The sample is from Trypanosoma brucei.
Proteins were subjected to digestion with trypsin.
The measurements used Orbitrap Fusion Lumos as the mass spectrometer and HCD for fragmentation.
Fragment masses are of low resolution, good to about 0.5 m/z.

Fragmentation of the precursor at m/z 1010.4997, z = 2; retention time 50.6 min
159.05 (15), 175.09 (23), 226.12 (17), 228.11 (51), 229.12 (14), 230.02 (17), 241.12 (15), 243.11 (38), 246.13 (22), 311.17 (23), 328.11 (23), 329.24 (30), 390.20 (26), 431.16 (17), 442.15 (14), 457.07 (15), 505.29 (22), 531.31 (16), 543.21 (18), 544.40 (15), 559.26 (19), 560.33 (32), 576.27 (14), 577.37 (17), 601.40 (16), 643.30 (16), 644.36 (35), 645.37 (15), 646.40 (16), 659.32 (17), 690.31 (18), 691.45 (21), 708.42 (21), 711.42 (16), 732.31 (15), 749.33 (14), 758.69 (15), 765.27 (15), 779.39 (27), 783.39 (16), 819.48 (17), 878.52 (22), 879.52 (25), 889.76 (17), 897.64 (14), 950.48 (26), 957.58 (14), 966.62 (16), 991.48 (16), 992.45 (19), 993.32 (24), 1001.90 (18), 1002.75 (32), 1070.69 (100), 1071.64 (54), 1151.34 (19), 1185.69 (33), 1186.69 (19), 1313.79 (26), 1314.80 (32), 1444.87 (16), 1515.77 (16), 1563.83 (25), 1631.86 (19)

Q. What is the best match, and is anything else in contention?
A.
1) NQFDAMKDPITDIQVER [0.99]

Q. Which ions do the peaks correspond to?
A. {"175.09": "y1+", "531.31": "y4+", "644.36": "y5+", "1070.69": "y9+", "1185.69": "y10+", "1313.79": "y11+", "1444.87": "y12+", "1515.77": "y13+", "758.69": "y13++", "889.76": "y15++", "243.11": "b2+", "390.20": "b3+", "505.29": "b4+", "576.27": "b5+", "950.48": "b8+", "226.12": "b2-NH3+", "559.26": "b5-NH3+", "690.31": "b6-NH3+", "645.37": "y5+ 13C", "1071.64": "y9+ 13C", "1186.69": "y10+ 13C"}